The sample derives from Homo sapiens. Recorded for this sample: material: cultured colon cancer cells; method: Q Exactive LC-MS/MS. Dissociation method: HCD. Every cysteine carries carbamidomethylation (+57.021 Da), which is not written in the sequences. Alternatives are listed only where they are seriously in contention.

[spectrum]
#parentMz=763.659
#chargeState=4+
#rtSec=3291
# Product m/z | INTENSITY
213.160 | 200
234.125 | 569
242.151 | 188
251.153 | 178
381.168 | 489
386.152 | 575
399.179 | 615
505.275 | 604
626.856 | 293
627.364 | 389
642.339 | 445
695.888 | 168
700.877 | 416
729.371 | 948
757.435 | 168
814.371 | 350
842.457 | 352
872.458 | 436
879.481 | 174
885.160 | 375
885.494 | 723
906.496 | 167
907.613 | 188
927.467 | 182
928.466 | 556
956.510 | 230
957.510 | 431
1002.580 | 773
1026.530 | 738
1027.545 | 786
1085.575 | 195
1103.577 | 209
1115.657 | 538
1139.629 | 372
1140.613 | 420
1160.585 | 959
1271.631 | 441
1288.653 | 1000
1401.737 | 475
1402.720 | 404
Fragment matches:
- y4, 505.28
- y5, 642.34
- y6, 729.37
- y7, 842.46
- y8, 956.51
- y9, 1103.58
- y10, 1160.59
- y11, 1288.65
- y12, 1401.74
- y23^3, 885.16
- b3, 399.18
- b12^2, 700.88
- b13^2, 757.44
- y11-NH3, 1271.63
- y19-NH3^2, 1085.58
- b3-H2O, 381.17
- b10-H2O, 1140.61
- b11-H2O^2, 627.36
- a2, 234.13
- internal-IQ, 242.15
- internal-LH, 251.15
- y23^3 M+1, 885.49
ID: NFHPNVRPVPLELHIQGFNISHTQTR
Probability correct: 90%
PTMs: none | Formula: C137H211N43O37 | Theoretical neutral mass: 3050.5951 Da | Species: Homo sapiens